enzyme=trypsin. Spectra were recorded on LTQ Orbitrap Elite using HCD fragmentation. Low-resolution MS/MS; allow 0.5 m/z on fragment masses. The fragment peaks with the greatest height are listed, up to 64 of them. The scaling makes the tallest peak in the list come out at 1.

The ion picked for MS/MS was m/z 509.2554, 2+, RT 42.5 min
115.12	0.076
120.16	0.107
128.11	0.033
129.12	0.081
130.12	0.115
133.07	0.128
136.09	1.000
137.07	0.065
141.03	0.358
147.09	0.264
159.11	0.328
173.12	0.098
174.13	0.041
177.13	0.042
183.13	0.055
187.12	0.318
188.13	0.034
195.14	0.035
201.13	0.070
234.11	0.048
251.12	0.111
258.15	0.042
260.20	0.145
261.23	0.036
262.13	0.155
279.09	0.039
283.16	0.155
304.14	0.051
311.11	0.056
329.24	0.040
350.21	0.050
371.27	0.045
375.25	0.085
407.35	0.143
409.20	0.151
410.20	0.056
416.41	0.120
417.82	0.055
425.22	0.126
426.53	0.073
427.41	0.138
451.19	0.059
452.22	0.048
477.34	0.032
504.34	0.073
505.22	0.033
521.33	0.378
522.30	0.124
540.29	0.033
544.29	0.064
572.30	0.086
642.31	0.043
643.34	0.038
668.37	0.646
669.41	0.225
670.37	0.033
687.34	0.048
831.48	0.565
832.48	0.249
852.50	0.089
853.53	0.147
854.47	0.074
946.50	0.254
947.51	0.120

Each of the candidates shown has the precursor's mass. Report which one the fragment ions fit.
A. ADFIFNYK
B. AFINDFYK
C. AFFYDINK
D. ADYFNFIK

D
For the b and y ions, the match counts are 5 for A, 3 for B, 3 for C and 11 for D.

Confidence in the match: 99%
Identified fragments: 120.16: immonium F; 129.12: y1-H2O; 130.12: y1-NH3; 136.09: immonium Y; 147.09: y1; 159.11: a2; 187.12: b2; 260.20: y2; 350.21: b3; 407.35: y3; 416.41: y6++; 504.34: y4-NH3; 505.22: y4-NH3 iso1; 521.33: y4; 522.30: y4 iso1; 668.37: y5; 669.41: y5 iso1; 831.48: y6; 832.48: y6 iso1; 946.50: y7; 947.51: y7 iso1